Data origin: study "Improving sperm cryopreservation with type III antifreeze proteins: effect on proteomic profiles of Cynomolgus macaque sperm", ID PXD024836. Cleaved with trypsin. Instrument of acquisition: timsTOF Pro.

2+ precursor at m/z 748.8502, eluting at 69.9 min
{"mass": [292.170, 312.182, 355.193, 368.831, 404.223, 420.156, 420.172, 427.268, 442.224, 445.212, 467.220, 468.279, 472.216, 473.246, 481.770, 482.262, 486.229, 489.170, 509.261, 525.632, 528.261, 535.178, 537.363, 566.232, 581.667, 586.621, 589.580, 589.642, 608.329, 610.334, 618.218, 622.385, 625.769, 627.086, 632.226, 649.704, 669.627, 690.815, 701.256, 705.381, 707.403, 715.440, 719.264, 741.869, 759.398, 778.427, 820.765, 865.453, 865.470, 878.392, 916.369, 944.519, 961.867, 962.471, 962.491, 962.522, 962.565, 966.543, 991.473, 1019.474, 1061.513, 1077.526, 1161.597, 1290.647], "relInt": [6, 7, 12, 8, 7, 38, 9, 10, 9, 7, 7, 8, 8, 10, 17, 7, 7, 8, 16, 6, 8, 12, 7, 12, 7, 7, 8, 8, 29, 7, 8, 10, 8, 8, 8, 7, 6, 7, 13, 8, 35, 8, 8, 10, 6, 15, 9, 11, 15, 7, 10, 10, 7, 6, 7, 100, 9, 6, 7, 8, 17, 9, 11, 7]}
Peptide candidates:
  C(pyrocam)YLDPSAVVSFQK [0.70]
Identified fragments: 962.522 is y9; 420.156 is b3; 707.403 is y6; 608.329 is y5; 865.470 is y8; 701.256 is b6-H2O; 535.178 is b4; 355.193 is int. PSAV; 944.519 is y9-H2O; 719.264 is b6; 404.223 is y3-H2O